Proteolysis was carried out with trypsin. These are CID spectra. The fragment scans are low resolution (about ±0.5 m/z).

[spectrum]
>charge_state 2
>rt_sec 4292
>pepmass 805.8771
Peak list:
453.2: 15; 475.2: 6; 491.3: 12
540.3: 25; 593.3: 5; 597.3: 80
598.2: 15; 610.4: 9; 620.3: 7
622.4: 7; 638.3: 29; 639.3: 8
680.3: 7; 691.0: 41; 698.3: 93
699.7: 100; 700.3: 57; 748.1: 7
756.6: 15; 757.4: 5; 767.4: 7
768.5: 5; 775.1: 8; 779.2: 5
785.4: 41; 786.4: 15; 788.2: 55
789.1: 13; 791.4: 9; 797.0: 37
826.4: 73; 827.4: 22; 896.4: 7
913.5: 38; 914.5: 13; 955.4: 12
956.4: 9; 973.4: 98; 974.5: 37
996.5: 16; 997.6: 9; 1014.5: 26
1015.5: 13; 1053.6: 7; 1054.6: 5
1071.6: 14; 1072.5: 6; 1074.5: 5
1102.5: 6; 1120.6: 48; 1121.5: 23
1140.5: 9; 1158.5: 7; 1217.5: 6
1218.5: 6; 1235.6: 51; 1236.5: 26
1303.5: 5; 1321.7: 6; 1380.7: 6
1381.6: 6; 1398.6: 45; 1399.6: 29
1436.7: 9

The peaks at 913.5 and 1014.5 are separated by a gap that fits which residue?
Delta = 101.0; match: threonine (T) (residue mass 101.0).

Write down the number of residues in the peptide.
Residue count: 13.

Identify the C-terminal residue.
Arginine, symbol R.

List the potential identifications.
VLYDFFQTGSYDR
Match confidence: confident, 99%

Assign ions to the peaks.
y3 = 453.2, b4 = 491.3, y4 = 540.3, y5 = 597.3, y5 M+1 = 598.2, a5 = 610.4, b5-H2O = 620.3, b5 = 638.3, b5 M+1 = 639.3, y6-H2O = 680.3, y6 = 698.3, y11 2+ = 699.7, y12 2+ = 756.6, b6-H2O = 767.4, b6 = 785.4, b6 M+1 = 786.4, parent-H2O 2+ = 797.0, y7 = 826.4, y7 M+1 = 827.4, b7-NH3 = 896.4, b7 = 913.5, b7 M+1 = 914.5, y8-H2O = 955.4, y8 = 973.4, y8 M+1 = 974.5, b8-H2O = 996.5, b8-H2O M+1 = 997.6, b8 = 1014.5, b8 M+1 = 1015.5, b9-H2O = 1053.6, b9 = 1071.6, b9 M+1 = 1072.5, y9-H2O = 1102.5, y9 = 1120.6, y9 M+1 = 1121.5, b10-H2O = 1140.5, b10 = 1158.5, y10-H2O = 1217.5, y10 = 1235.6, y10 M+1 = 1236.5, b11-H2O = 1303.5, b11 = 1321.7, y11-H2O = 1380.7, y11-NH3 = 1381.6, y11 = 1398.6, y11 M+1 = 1399.6, b12 = 1436.7